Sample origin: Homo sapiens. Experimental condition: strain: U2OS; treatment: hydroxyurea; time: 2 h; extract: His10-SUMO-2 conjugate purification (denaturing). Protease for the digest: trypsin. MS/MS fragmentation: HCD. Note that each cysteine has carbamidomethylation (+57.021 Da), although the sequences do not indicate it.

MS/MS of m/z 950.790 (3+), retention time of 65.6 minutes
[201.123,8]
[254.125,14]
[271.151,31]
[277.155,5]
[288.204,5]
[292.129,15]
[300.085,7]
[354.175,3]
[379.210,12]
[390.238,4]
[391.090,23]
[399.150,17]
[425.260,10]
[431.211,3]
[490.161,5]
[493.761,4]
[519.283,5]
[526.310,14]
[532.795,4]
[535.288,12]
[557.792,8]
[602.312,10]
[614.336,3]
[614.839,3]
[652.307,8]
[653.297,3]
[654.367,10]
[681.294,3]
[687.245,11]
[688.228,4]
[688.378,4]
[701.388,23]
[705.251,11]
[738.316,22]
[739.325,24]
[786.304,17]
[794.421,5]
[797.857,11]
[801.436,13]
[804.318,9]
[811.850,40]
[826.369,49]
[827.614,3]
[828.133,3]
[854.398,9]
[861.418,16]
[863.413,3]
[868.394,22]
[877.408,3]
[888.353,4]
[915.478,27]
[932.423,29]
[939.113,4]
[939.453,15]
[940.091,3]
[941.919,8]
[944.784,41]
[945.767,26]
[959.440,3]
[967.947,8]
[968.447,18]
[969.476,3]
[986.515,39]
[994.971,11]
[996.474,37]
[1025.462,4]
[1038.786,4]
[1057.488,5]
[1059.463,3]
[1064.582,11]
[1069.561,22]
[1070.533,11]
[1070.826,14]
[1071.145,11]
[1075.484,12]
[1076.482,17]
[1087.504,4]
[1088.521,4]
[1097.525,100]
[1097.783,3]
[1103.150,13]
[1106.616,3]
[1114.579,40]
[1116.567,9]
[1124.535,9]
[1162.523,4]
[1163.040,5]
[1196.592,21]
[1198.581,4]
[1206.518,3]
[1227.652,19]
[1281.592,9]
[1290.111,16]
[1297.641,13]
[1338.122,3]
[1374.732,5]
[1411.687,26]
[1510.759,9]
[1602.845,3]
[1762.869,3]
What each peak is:
ion	m/z
b_2-NH3	254.125
b_2	271.151
y_2	288.204
y_3	425.260
b_7(2+)	431.211
y_8(2+)	493.761
y_4	526.310
y_9(2+)	557.792
b_5	602.312
y_10(2+)	614.336
y_10(2+) 13C	614.839
y_5	654.367
b_12(2+)	681.294
b_6	701.388
b_13(2+)	738.316
y_6	801.436
b_14(2+)	811.850
b_7	861.418
b_15(2+)	868.394
y_7	915.478
b_16(2+)	932.423
parent-NH3(3+)	944.784
b_17-NH3(2+)	959.440
b_17(2+)	967.947
b_17(2+) 13C	968.447
y_8-NH3	969.476
y_8	986.515
y_17(2+)	994.971
b_9	1087.504
y_9	1114.579
y_19(2+)	1124.535
b_20(2+)	1162.523
y_10	1227.652
b_22(2+)	1281.592
y_22(2+)	1290.111
b_23(2+)	1338.122
y_11	1374.732
y_15	1762.869
Putative IDs:
* NRPPHVCPECGGNFLQANFQTHLR selected as M+1 90%
Modifications: only the fixed ones
Bond coverage: 17 of 23
Taxon: Homo sapiens
Neutral mass: 2849.348 Da (M+1 peak)
Stretches of unproven order: N1-R2, P3-H5, P8-E9, C10-G12